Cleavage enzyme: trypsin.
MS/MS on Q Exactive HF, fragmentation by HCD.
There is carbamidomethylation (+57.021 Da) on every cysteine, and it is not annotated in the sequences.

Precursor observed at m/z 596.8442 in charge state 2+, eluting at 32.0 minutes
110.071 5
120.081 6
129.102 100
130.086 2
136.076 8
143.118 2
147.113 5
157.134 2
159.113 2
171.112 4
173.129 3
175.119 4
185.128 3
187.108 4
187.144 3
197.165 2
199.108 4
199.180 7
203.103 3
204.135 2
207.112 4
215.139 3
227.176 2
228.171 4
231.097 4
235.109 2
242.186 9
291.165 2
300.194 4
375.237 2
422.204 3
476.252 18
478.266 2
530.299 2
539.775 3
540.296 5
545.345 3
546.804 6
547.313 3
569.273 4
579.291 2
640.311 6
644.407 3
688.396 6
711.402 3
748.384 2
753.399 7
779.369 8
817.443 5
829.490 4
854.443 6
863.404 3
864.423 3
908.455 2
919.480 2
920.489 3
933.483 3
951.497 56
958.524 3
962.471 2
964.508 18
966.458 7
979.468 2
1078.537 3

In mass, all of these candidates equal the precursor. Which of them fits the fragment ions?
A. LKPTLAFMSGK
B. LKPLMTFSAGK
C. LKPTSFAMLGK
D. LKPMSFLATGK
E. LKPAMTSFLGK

A - LKPTLAFMSGK. Matched fragment ions of the b and y series: 12 for A, 7 for B, 8 for C, 7 for D and 7 for E.

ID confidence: 99%
Fragment ions: {"120.081": "F immonium", "129.102": "y1-H2O", "130.086": "y1-NH3", "147.113": "y1", "187.108": "y2-NH3", "204.135": "y2", "242.186": "b2", "291.165": "y3", "422.204": "y4", "476.252": "y9^2+", "530.299": "PTLAF internal", "540.296": "y10^2+", "569.273": "y5", "640.311": "y6", "753.399": "y7", "854.443": "y8", "933.483": "y9-H2O", "951.497": "y9"}